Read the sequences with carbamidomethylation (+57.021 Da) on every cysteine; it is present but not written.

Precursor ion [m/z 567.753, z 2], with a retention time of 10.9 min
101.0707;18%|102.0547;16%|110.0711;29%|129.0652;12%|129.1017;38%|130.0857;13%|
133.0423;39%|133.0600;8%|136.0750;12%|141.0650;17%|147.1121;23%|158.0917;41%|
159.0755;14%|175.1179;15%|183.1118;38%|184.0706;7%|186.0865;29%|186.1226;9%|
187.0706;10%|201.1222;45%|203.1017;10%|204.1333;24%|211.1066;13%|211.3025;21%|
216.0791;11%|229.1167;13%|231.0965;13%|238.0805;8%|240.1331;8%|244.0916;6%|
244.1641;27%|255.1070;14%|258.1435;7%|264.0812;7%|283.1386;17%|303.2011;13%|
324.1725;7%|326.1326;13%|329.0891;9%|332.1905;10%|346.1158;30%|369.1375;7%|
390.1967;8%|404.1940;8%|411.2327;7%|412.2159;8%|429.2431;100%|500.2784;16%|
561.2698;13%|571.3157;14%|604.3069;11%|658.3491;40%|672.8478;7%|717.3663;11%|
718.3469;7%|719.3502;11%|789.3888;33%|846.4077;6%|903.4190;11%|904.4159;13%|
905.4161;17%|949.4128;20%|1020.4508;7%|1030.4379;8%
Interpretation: NACMSAAPGQK 99%
PTMs: only the fixed ones
Chemical formula: C44H75N15O16S2
Share of listed intensity explained: 48%
Backbone bonds with an ion: 9 of 10
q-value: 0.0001
Cleavage: one end was not made by the enzyme
Explained peaks: y4 (429.2431); a2 (158.0917); y7 (658.3491); immonium C(cam) (133.0423); y1-H2O (129.1017); y8 (789.3888); b3 (346.1158); b2 (186.0865); y1 (147.1121); y9 (949.4128); immonium Q (101.0707); int PGQ (283.1386); y5 (500.2784); y6 (571.3157); y1-NH3 (130.0857); y3 (332.1905); b3-NH3 (329.0891); y4-NH3 (412.2159); int AAP (240.1331); y2-NH3 (258.1435); y10 (1020.4508); y4-H2O (411.2327)

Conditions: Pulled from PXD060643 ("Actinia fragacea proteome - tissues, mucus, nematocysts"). The sample was obtained from Actinia fragacea. Recorded for this sample: extract: SDT buffer protein extract, trypsin digest. Digest: trypsin. How were the spectra acquired? On Q Exactive HF, using HCD.